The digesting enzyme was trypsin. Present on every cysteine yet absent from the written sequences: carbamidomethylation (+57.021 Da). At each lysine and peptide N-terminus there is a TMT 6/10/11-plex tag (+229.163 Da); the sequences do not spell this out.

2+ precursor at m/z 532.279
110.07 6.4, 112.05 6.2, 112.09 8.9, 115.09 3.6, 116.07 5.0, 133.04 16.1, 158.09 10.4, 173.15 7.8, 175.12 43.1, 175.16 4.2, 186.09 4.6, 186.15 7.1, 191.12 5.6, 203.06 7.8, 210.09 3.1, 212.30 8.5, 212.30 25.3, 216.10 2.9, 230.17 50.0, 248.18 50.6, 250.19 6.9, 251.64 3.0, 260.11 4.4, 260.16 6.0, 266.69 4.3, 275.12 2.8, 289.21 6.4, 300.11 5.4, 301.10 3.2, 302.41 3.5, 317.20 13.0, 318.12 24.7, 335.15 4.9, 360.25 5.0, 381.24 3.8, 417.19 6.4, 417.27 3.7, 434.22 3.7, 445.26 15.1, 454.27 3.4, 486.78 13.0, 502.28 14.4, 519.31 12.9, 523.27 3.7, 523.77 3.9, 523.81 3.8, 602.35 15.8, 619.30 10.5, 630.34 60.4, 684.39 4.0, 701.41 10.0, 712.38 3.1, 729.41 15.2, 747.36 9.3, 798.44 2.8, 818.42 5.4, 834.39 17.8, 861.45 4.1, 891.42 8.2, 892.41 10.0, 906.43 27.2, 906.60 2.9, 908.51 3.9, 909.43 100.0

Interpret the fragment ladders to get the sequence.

In neutral form, the 2+ precursor at m/z 532.279 has a mass of 1062.543 Da.

y series, read from the C-terminus, beginning at water plus a proton (19.018):
y1 175.12: +156.10 = R
y2 335.15: +160.03 = C(+57.02)
y3 434.22: +99.07 = V
y5 619.30: +185.08 = possibly A + N, or G + Q (order not shown)
y6 747.36: +128.06 = Q
From the final y ion to the full peptide (MH+): 316.19 = S with the terminal +229.16

For the b series, read from the N-terminus and start from a proton (1.007):
b1 317.20: +316.19 = S with the terminal +229.16
b2 445.26: +128.06 = Q
b3 502.28: +57.02 = G
b4 630.34: +128.06 = Q
b5 729.41: +99.07 = V
Last b ion to whole peptide (MH+, less water): 316.13 = possibly C(+57.02) + R (order not shown)

The match is the peptide SQGQVCR. Its calculated mass is 1062.544 Da.

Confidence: secure, 99%
Labelled peaks: 175.12 = y1, 335.15 = y2, 434.22 = y3, 619.30 = y5, 747.36 = y6, 317.20 = b1, 445.26 = b2, 502.28 = b3, 630.34 = b4, 729.41 = b5, 158.09 = y1-NH3, 318.12 = y2-NH3, 417.19 = y3-NH3, 712.38 = b5-NH3, 289.21 = a1, 417.27 = a2, 602.35 = a4, 701.41 = a5, 523.27 = precursor-H2O++, 523.77 = precursor-NH3++, 112.09 = imm. R-NH3, 133.04 = imm. C(cam), 230.17 = tag ion